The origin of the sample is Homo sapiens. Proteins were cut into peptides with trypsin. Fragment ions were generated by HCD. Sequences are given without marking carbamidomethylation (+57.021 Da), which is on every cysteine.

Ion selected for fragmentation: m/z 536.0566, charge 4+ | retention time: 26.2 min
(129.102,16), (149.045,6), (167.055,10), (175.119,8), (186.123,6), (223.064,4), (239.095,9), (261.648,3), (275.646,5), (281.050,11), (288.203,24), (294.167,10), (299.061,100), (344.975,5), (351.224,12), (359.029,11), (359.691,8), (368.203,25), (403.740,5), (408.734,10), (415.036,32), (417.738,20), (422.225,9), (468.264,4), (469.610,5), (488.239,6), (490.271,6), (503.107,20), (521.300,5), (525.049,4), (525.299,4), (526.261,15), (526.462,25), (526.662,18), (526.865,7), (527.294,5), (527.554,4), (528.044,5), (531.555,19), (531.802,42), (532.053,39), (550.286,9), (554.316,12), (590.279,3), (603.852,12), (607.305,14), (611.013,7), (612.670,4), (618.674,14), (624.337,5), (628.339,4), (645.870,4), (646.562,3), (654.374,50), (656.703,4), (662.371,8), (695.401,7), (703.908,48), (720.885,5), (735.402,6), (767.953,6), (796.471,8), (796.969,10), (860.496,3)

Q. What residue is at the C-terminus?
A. R (arginine).

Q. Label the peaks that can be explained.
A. y1 175.119 | y2 288.203 | y5²⁺ 351.224 | y6²⁺ 408.734 | y7²⁺ 490.271 | y8²⁺ 554.316 | y9²⁺ 603.852 | y10²⁺ 654.374 | y11²⁺ 703.908 | y11³⁺ 469.610 | y12²⁺ 767.953 | y13²⁺ 796.471 | y14²⁺ 860.496 | y16³⁺ 662.371 | b2 294.167 | b3 422.225 | b4 550.286 | b4²⁺ 275.646 | b5 607.305 | b6 735.402 | b6²⁺ 368.203 | b7²⁺ 417.738 | b8²⁺ 468.264 | b12²⁺ 720.885 | b15³⁺ 618.674 | y11-NH3²⁺ 695.401 | b5-NH3 590.279 | b6-NH3²⁺ 359.691 | precursor-H2O⁴⁺ 531.555 | precursor-NH3⁴⁺ 531.802 | int(GK) 186.123 | precursor-NH3⁴⁺ iso1 532.053 | y13²⁺ iso1 796.969

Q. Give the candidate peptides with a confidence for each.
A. RHQQGKVTVKYDRKELR, 99%

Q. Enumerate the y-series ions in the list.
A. y1, y2, y5, y6, y7, y8, y9, y10, y11, y12, y13, y14 and y16.

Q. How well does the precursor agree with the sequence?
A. The calculated m/z is 536.0567, so the error is -0.2 ppm.

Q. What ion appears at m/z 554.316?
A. Assignment for m/z 554.316: y8²⁺, i.e. the last 8 residues (KYDRKELR), charge 2+.

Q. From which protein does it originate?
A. Protein phosphatase 1 regulatory subunit 14C (PPP1R14C, Q8TAE6), residues 66 to 82.